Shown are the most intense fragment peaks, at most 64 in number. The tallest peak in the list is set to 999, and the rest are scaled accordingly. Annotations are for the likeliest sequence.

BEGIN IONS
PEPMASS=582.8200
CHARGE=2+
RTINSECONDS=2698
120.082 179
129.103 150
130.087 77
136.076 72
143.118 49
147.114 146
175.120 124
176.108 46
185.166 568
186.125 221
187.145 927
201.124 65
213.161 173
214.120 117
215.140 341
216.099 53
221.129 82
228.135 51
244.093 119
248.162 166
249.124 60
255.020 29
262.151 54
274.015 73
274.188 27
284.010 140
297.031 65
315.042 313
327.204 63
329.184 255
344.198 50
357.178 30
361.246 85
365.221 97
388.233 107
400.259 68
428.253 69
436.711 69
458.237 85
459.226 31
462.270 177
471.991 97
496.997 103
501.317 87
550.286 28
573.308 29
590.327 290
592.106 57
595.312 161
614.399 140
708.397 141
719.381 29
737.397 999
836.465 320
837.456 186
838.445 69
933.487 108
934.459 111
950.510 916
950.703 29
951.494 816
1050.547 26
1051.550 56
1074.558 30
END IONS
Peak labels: 175.120 y1, 262.151 y2, 462.270 y4, 590.327 y5, 737.397 y6, 836.465 y7, 950.510 y8, 215.140 b2, 329.184 b3, 428.253 b4, 344.198 y3-NH3, 573.308 y5-NH3, 719.381 y6-H2O, 933.487 y8-NH3, 187.145 a2, 400.259 a4, 186.125 int(NV-CO), 201.124 int(TV), 214.120 int(NV), 228.135 int(LN), 327.204 int(LNV), 120.082 imm(F)
Proposed peptides:
- TLNVFQTVSR: high
Modified residues: none
Elemental formula: C51H85N15O16
Monoisotopic mass: 1163.6299 Da
Intensity explained: 52%
Species: Homo sapiens
Measured neutral mass: 1163.625 Da
Residues the ladder does not order: T1-L2, T7-V8

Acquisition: Sample origin: Homo sapiens. Note that fragmentation was by HCD.